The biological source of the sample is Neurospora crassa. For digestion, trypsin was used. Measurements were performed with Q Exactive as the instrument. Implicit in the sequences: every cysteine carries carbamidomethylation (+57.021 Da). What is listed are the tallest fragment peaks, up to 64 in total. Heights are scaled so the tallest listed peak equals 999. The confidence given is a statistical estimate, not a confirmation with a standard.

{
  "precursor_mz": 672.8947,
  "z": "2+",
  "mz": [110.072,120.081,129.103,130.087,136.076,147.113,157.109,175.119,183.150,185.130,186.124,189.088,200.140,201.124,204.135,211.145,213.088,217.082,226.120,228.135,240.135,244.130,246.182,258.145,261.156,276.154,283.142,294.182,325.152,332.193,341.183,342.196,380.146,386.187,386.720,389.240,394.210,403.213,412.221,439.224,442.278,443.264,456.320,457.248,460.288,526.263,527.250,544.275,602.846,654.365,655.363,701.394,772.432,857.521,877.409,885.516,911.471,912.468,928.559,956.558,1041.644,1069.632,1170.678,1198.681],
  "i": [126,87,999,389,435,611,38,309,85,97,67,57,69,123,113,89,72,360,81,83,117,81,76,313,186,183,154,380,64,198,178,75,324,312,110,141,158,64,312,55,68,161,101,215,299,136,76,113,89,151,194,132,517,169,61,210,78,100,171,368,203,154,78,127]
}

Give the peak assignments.
ion	m/z
y1 +K	147.113
y2 +E	276.154
y3 +L	389.240
b7	701.394
b8 +A	772.432
b8++	386.720
b9 +I	885.516
b9++	443.264
b10 +A	956.558
b11 +L	1069.632
b12 +E	1198.681
y1-H2O	129.103
y1-NH3	130.087
y2-H2O	258.145
y12-H2O	1170.678
b7-H2O++	342.196
a9	857.521
a10	928.559
a11	1041.644

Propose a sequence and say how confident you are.
RVISSTGAIALEK (0.99)

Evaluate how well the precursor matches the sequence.
The m/z calculates to 672.8959, so the error is -1.8 ppm.

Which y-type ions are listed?
y1, y2 and y3.

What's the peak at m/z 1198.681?
Assignment for m/z 1198.681: b12, i.e. the first 12 residues (RVISSTGAIALE), charge 1+.